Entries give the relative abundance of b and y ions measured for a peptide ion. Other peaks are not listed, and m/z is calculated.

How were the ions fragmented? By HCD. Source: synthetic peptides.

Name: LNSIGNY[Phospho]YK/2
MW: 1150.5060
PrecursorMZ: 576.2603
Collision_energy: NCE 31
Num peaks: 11
147.113 30 y1
228.134 300 b2
310.176 50 y2
315.166 170 b3
419.181 10 y6^2+
553.206 80 y3
667.249 80 y4
724.270 999 y5
837.354 230 y6
924.386 519 y7
1038.429 130 y8

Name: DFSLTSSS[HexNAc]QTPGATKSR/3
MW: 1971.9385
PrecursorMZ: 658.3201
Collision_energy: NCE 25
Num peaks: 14
263.103 410 b2
350.135 410 b3
358.706 30 y7^2+
463.219 30 b4
564.266 140 b5
618.315 60 y10^2+
661.831 150 y11^2+
705.347 420 y12^2+
716.405 200 y7
755.871 999 y13^2+
812.413 200 y14^2+
817.453 20 y8
855.929 579 y15^2+
1510.734 30 y13

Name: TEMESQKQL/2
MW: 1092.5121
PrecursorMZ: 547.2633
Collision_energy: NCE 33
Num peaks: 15
132.102 70 y1
231.098 999 b2
260.160 70 y2
362.138 80 b3
388.255 220 y3
432.218 20 y7^2+
491.181 50 b4
516.314 40 y4
578.213 20 b5
603.346 190 y5
706.271 20 b6
834.366 20 b7
863.429 250 y7
962.425 40 b8
992.472 20 y8

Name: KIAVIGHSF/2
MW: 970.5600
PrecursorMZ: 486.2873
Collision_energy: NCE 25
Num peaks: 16
166.086 110 y1
242.186 160 b2
253.118 210 y2
313.223 30 b3
360.232 190 b7^2+
390.177 80 y3
403.748 380 b8^2+
412.292 80 b4
447.199 220 y4
525.376 80 b5
560.283 250 y5
582.397 40 b6
659.351 150 y6
719.456 210 b7
730.388 999 y7
843.472 470 y8

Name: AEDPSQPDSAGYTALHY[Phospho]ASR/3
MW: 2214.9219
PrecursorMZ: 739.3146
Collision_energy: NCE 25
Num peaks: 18
201.087 70 b2
316.114 70 b3
576.218 20 y4
609.769 30 y10^2+
628.257 100 b6
645.287 20 y11^2+
688.803 40 y12^2+
713.277 20 y5
746.317 20 y13^2+
794.843 999 y14^2+
826.361 10 y6
858.872 20 y15^2+
897.398 10 y7
902.389 110 y16^2+
950.915 270 y17^2+
998.445 20 y8
1008.428 120 y18^2+
1218.530 20 y10

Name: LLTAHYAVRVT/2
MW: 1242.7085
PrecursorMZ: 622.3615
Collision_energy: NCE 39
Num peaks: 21
110.071 629 H immonium
120.066 40 y1
219.134 20 y2
227.175 410 b2
328.223 130 b3
375.235 100 y3
423.235 519 y7^2+
458.754 80 y8^2+
474.303 110 y4
509.277 80 y9^2+
513.298 20 b9^2+
536.319 40 b5
545.341 539 y5
565.819 50 y10^2+
699.382 30 b6
708.404 999 y6
770.420 20 b7
845.463 400 y7
916.500 240 y8
1017.548 350 y9
1130.632 40 y10

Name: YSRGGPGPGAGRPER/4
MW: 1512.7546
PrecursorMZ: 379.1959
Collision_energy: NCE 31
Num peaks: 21
175.119 230 y1
201.111 10 y3^2+
280.488 200 y8^3+
307.672 30 y5^2+
331.846 20 y10^3+
343.191 120 y6^2+
371.701 999 y7^2+
401.214 190 y3
407.204 40 b3
415.201 10 b9^2+
420.228 779 y8^2+
421.894 60 y13^3+
448.738 639 y9^2+
450.904 869 y14^3+
464.225 30 b4
497.265 70 y10^2+
521.247 480 b5
525.776 40 y11^2+
554.286 170 y12^2+
675.321 320 b7
742.395 20 y7

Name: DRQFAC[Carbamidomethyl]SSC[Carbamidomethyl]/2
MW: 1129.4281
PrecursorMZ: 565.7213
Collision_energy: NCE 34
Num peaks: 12
179.048 999 y1
266.081 300 y2
272.135 50 b2
309.653 40 b5^2+
353.113 50 y3
400.194 50 b3
513.143 20 y4
547.262 100 b4
618.299 190 b5
778.330 100 b6
865.362 60 b7
952.394 60 b8

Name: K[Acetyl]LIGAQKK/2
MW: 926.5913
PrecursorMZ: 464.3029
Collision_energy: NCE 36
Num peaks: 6
147.113 10 y1
284.197 230 b2
397.281 70 b3
531.325 480 y5
644.409 999 y6
757.493 310 y7

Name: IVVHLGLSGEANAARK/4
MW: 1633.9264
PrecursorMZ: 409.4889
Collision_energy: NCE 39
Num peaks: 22
147.113 310 y1
213.160 160 b2
280.169 60 y5^2+
303.214 100 y2
315.688 60 y6^2+
374.251 549 y3
408.720 40 y8^2+
445.288 909 y4
449.287 260 b4
452.236 130 y9^2+
559.331 999 y5
562.371 60 b5
619.393 300 b6
630.368 789 y6
732.477 60 b7
759.411 160 y7
816.432 290 y8
876.530 50 b9
903.464 340 y9
1005.573 50 b10
1073.570 130 y11
1186.654 50 y12

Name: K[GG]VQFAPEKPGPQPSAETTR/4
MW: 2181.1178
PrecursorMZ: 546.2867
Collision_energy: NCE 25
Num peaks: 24
235.640 30 b3^2+
309.174 40 b4^2+
342.214 50 b2
344.692 110 b5^2+
377.214 40 y3
381.193 270 y7^2+
470.272 150 b3
498.923 260 y14^3+
506.257 60 y4
570.786 50 y11^2+
577.294 130 y5
598.825 30 b10^2+
617.341 440 b4
634.833 70 y12^2+
664.326 100 y6
688.378 200 b5
699.355 40 y13^2+
711.380 120 b12^2+
747.881 999 y14^2+
761.379 460 y7
783.400 40 y15^2+
856.934 50 y16^2+
914.473 20 b7
1140.564 60 y11

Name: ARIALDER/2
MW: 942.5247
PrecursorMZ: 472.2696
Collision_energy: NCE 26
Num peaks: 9
175.119 100 y1
228.146 20 b2
304.162 979 y2
525.351 20 b5
532.273 10 y4
603.310 40 y5
640.378 999 b6
716.394 70 y6
769.420 60 b7

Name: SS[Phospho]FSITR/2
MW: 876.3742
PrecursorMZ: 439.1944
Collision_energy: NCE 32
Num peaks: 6
175.119 110 y1
255.038 20 b2
276.167 180 y2
389.251 230 y3
476.283 999 y4
623.351 130 y5

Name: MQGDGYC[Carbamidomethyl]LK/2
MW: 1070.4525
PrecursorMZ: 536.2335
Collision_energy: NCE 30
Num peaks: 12
147.113 170 y1
260.106 270 b2
260.197 90 y2
317.128 10 b3
420.228 190 y3
432.155 10 b4
470.713 60 y8^2+
583.291 40 y4
640.312 230 y5
755.339 100 y6
812.361 999 y7
940.419 110 y8